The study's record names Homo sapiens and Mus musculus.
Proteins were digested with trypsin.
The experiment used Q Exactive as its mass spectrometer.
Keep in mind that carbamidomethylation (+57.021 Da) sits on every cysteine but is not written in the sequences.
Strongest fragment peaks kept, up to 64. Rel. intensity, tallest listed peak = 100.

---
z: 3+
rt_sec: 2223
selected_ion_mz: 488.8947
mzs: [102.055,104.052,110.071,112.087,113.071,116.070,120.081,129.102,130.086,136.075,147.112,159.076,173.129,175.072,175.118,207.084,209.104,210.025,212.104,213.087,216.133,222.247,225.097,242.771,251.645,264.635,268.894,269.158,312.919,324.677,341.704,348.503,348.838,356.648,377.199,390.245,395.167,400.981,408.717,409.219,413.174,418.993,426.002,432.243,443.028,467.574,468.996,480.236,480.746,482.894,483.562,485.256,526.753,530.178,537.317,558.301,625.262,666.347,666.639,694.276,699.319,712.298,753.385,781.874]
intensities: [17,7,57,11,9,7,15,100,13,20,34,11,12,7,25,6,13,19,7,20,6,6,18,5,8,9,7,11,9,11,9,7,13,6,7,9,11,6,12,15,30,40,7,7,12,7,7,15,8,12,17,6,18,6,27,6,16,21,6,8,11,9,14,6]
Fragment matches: 102.055 immonium E, 110.071 immonium H, 112.087 immonium R-NH3, 120.081 immonium F, 129.102 y1-H2O, 130.086 y1-NH3, 147.112 y1, 207.084 b2-H2O, 225.097 b2, 269.158 y4 2+, 324.677 y5-H2O 2+, 356.648 b7 2+, 377.199 y6 2+, 390.245 y3, 395.167 b4-H2O, 413.174 b4, 482.894 parent-H2O 3+, 526.753 y9 2+, 537.317 y4, 625.262 b6, 666.347 y5, 694.276 b7-H2O, 712.298 b7, 753.385 y6
Rank 1: HSSTPN(+0.98)SSEFSRK
Confidence in the match: good, 90%
Modified residues: deamidation on N6 | Molecular formula: C60H93N19O24 | Calculated monoisotopic mass: 1463.6641 Da | Intensity explained: 53% | Bonds covered: 8 of 12 | Source protein: Protein SREK1IP1 (SREK1IP1, Q8N9Q2) | Taxon: Homo sapiens | Measured neutral mass: 1463.662 Da